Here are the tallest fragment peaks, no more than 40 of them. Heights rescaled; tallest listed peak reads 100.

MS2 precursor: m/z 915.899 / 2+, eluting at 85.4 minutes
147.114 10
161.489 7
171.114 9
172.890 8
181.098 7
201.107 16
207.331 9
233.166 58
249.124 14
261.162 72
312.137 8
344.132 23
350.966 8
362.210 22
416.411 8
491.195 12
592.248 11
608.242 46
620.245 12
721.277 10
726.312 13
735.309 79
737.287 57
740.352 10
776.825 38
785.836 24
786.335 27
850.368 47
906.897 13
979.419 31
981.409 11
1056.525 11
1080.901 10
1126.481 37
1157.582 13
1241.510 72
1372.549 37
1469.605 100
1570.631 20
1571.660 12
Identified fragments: 147.11 is y1 | 233.17 is a2 | 249.12 is int(FT) | 261.16 is b2 | 344.13 is int(PMD) | 362.21 is b3 | 608.24 is y5 | 620.25 is int(PMDFE) | 726.31 is y12-H2O^2 | 735.31 is y12^2 | 737.29 is y6 | 776.83 is y13-H2O^2 | 785.84 is y13^2 | 786.34 is y13^2+i | 850.37 is y7 | 906.90 is parent-H2O^2 | 979.42 is y8 | 1126.48 is y9 | 1241.51 is y10 | 1372.55 is y11 | 1469.61 is y12 | 1570.63 is y13
Peptide matches:
- LFTPMDFEIEGNC[+58.0055]EK - 0.99
PTMs: carboxymethylation on C13; Chemical formula: C80H119N17O28S2; Monoisotopic mass: 1829.7852 Da; Explained intensity: 83%; Cleavages seen: 10 of 14; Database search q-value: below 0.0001; Protein: Nuclear autoantigen Sp-100 (Sp100, O35892); Location: 420-434; Protein's organism: Mus musculus; Residues whose order the peaks leave open: L1-F2, G11-E14

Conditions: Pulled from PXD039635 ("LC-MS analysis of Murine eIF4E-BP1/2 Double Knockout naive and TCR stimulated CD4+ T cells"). Source organism: Mus musculus. Sample details: material: CD4+ T cells. The digestion used trypsin. The instrument used was Orbitrap Fusion.